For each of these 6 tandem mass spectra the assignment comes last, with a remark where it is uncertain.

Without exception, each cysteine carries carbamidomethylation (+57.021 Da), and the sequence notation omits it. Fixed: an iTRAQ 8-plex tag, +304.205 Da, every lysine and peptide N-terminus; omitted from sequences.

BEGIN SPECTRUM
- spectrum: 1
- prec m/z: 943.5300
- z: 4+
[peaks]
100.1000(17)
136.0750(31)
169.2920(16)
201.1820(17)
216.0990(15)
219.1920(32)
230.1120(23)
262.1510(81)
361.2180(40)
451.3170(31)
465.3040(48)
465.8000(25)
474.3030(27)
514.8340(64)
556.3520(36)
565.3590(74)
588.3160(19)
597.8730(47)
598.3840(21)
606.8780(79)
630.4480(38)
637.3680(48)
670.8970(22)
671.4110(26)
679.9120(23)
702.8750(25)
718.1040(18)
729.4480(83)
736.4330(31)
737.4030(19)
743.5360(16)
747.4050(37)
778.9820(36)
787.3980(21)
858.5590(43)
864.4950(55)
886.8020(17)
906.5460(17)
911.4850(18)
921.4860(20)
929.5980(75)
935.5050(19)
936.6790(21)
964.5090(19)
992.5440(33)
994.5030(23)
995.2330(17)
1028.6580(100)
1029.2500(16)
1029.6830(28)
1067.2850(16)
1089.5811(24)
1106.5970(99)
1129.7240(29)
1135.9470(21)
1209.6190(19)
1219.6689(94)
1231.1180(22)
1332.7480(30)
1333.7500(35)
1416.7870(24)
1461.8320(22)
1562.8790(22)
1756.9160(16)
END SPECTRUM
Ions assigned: 262.1510 y2 +SR, 361.2180 y3 +V, 474.3030 y4 +L, 637.3680 y5 +Y, 736.4330 y6 +V, 864.4950 y7 +Q, 992.5440 y8 +Q, 1106.5970 y9 +N, 1219.6689 y10 +L, 1332.7480 y11 +I, 1461.8320 y12 +E, 1562.8790 y13 +T, 630.4480 b3 +VLL, 743.5360 b4 +L, 858.5590 b5 +D, 929.5980 b6 +A, 1028.6580 b7 +V, 1129.7240 b8 +T, 1089.5811 y9-NH3, 216.0990 int SQ, 230.1120 int TQ, 136.0750 imm(Y), 1333.7500 y11+i
Sequence: VLLLDAVTTQVVSSVYSQTEILNQQVYLVSR picked at isotope +1 (high, 95%)
Mods: only the fixed ones
Molecular formula: C162[13C]7H281N42[15N]O53

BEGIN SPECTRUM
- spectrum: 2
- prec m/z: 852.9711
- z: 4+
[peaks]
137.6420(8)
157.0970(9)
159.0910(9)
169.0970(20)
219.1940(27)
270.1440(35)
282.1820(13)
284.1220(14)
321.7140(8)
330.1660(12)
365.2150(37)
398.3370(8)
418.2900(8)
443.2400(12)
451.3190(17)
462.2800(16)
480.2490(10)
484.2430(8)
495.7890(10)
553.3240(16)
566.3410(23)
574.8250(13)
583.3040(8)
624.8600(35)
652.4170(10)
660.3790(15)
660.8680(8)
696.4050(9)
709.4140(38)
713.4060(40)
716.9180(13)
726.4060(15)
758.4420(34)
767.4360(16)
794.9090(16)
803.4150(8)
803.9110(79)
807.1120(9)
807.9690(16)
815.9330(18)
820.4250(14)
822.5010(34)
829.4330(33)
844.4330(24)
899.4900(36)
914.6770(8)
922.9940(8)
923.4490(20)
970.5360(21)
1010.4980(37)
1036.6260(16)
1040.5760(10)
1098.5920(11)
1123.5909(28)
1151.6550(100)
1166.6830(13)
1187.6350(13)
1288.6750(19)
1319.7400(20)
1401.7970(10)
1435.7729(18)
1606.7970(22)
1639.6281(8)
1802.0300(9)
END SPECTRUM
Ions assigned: 1010.4980 y7, 1123.5909 y8 +I, 1606.7970 y13, 803.9110 y13²⁺, 1435.7729 y26²⁺, 709.4140 b4, 822.5010 b5 +L, 1036.6260 b7 +TL, 1151.6550 b8 +D, 1319.7400 b10 +PA, 794.9090 y13-H2O²⁺, 844.4330 y14-H2O²⁺, 284.1220 int DPA, 330.1660 int TLD
Sequence: SFAVLTLDPALTVAVPEGTVISGKNEDG (high, 90%)
Mods: only the fixed ones
Molecular formula: C138[13C]14H250N36[15N]2O49
Mass error: -2.8 ppm
Specificity: one end was not made by the enzyme

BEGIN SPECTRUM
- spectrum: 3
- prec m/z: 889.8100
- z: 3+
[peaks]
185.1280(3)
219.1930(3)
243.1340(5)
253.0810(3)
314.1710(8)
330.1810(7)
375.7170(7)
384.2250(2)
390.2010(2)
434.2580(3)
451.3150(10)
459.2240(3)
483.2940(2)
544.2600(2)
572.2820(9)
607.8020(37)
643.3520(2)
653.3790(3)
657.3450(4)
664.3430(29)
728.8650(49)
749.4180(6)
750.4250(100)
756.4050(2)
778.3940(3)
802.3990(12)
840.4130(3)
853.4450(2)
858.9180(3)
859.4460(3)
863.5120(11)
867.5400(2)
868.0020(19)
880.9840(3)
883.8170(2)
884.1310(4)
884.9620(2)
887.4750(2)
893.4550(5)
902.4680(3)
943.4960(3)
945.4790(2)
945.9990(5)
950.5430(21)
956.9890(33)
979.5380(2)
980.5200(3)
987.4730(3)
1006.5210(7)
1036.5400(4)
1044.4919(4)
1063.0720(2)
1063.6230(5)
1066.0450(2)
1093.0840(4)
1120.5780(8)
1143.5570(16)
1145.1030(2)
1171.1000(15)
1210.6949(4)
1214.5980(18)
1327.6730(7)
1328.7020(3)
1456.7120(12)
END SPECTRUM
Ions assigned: 451.3150 y1 +K, 653.3790 y3 +SD, 750.4250 y4 +P, 375.7170 y4²⁺, 863.5120 y5 +L, 950.5430 y6 +S, 1063.6230 y7 +L, 1210.6949 y8 +F, 434.2580 b1 +E, 840.4130 b5, 987.4730 b6 +F, 1044.4919 b7 +G, 1143.5570 b8 +V, 1214.5980 b9 +A, 1327.6730 b10 +L, 1456.7120 b11 +E, 883.8170 precursor-NH3³⁺, 185.1280 int AL, 243.1340 int LE, 314.1710 int ALE, 390.2010 int LEF
Sequence: EFSGDFGVALEFLSLPSDK picked at isotope +1 (very high, 99%)
Mods: only the fixed ones
Molecular formula: C109[13C]14H188N26[15N]2O37

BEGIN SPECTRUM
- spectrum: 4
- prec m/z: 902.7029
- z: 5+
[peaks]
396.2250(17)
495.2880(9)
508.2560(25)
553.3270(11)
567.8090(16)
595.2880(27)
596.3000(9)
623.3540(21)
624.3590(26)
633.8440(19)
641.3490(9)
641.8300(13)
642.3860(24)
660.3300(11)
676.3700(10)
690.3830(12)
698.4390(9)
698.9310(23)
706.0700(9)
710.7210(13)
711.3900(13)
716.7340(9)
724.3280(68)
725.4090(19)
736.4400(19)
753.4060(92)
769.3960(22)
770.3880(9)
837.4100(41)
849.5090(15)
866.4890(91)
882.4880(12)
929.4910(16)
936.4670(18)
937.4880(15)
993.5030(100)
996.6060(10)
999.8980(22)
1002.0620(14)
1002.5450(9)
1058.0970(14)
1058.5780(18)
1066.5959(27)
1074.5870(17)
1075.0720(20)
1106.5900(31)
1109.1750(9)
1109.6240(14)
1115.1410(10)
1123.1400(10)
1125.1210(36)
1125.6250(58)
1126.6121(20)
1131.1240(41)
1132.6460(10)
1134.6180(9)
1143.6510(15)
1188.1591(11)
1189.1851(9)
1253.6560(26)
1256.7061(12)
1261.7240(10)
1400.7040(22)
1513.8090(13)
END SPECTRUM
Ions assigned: no ion series assigned
Sequence: none found

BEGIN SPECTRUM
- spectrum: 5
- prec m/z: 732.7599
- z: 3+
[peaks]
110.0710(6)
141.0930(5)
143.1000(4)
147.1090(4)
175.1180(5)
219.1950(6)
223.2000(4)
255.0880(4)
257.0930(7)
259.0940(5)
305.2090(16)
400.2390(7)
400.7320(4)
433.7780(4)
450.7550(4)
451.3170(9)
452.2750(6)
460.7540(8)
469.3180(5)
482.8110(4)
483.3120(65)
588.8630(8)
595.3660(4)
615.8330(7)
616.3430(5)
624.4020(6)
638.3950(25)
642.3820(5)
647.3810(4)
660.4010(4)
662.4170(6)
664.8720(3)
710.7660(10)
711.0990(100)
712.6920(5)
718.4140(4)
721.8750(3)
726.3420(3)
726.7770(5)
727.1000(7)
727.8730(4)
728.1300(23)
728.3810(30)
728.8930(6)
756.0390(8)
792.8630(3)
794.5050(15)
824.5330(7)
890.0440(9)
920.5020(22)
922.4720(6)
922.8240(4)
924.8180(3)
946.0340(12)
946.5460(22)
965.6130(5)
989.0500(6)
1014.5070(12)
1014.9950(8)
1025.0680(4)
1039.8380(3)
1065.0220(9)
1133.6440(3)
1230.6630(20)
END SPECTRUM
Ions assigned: no ion series assigned
Sequence: unassigned

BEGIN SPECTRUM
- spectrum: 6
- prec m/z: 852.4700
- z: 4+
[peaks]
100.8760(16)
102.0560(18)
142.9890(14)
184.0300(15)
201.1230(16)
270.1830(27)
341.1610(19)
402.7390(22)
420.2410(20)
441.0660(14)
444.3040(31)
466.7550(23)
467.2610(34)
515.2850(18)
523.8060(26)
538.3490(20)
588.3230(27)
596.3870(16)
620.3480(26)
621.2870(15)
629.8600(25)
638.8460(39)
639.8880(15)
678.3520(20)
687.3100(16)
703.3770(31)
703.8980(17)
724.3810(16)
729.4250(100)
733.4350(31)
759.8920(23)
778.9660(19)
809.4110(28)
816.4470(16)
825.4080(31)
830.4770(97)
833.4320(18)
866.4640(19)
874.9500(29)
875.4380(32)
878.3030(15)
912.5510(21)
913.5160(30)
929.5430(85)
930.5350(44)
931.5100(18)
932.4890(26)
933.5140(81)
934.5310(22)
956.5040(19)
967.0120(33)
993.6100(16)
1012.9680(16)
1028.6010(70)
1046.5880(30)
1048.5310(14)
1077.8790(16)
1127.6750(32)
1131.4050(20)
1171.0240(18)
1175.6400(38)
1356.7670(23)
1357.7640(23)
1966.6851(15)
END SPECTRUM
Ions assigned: 729.4250 y7, 830.4770 y8 +T, 929.5430 y9 +V, 1028.6010 y10 +V, 1127.6750 y11 +V, 1356.7670 y14 +GTA, 934.5310 y19²⁺, 420.2410 b1 +D, 620.3480 b3 +VT, 733.4350 b4 +I, 933.5140 b6 +AE, 1046.5880 b7 +L, 1175.6400 b8 +E, 515.2850 y5-H2O, 102.0560 imm(E), 1357.7640 y14+i
Sequence: DVTIAELETFDEVLAVGTAVVVTPVGSITR picked at isotope +1 (high, 90%)
Mods: only the fixed ones
Molecular formula: C145[13C]7H253N36[15N]O50

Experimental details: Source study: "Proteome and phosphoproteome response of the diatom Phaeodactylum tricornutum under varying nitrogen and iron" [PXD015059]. Source organism: Phaeodactylum tricornutum. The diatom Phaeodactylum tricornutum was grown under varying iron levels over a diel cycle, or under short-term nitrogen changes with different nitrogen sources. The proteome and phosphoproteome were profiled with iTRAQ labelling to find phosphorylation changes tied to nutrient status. The sample was digested using trypsin. Measured on LTQ Orbitrap Velos.